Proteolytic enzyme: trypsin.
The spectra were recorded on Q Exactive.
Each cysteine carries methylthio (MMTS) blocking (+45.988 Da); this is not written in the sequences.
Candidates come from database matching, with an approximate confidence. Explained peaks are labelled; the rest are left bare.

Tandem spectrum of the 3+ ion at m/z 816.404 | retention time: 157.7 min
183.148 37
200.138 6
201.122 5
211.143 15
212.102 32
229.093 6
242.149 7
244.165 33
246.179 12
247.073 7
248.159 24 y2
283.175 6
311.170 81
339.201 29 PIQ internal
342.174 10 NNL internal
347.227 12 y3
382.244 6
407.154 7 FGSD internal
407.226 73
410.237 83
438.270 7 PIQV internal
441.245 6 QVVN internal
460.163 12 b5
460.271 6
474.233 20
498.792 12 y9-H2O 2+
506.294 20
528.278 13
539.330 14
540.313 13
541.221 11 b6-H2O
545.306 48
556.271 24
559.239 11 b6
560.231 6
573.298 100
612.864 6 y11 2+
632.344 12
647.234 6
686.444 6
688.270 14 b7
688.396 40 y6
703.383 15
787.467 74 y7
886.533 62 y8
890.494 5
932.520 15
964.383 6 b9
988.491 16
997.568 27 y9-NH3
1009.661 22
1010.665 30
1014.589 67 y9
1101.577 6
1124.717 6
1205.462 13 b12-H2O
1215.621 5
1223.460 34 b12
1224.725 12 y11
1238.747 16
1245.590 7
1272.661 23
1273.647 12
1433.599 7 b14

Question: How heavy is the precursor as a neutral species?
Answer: Applying (m/z − 1.00728) × 3 yields 2446.190 Da.

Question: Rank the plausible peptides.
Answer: ASGEDVEEFGSDPIQVVNNLVTK
ID confidence: 99%
Alternatives: n/a

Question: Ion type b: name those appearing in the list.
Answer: b5, b6, b7, b9, b12 and b14.